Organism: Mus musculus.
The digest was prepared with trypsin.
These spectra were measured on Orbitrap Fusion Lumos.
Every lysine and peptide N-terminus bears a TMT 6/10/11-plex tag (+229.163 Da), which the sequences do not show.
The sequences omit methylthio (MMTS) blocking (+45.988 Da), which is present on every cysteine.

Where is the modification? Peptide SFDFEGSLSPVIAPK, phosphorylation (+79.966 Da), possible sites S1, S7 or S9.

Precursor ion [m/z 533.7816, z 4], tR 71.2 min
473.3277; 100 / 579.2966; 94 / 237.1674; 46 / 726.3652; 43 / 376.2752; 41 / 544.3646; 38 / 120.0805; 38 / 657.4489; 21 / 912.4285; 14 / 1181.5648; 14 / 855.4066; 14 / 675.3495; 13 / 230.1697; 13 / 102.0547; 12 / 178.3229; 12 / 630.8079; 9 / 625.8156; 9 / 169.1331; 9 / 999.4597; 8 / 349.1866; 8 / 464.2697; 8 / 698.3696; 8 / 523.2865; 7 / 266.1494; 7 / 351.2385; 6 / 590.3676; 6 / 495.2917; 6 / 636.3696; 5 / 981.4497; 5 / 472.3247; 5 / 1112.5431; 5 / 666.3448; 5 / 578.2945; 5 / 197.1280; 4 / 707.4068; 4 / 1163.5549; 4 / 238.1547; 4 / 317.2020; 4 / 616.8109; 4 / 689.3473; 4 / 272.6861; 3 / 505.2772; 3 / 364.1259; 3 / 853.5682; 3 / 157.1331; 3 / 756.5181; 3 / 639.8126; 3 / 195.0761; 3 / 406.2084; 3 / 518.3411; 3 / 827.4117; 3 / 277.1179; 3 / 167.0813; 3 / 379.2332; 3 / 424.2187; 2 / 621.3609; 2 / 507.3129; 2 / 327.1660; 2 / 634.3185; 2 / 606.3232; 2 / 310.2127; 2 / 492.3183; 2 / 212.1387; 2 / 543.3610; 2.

b7 at 999.4597 and b8 at 1112.5431 will fit S9 but will not fit S7. Localization to S9 is in line with b3 at 579.2966, b4 at 726.3652 and b6 at 912.4285; localization to S1 is not. Modified at S9: SFDFEGSLS(ph)PVIAPK.

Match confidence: 0.99
Fragment annotation: y2 = 473.3277; b3 = 579.2966; y2++ = 237.1674; b4 = 726.3652; y1 = 376.2752; y3 = 544.3646; Imm-F = 120.0805; y4 = 657.4489; b6 = 912.4285; b9-H3PO4 = 1181.5648; b5 = 855.4066; tag ion = 230.1697; Imm-E = 102.0547; int PV-CO = 169.1331; b7 = 999.4597; b2 = 464.2697; a4 = 698.3696; y10-H3PO4++ = 590.3676; b7-H2O = 981.4497; b8 = 1112.5431; int PV = 197.1280; b1 = 317.2020; y3++ = 272.6861; int S(ph)PV = 364.1259; y6 = 853.5682; y5 = 756.5181; y8-H3PO4++ = 518.3411; a5 = 827.4117; int FE = 277.1179; int PVI = 310.2127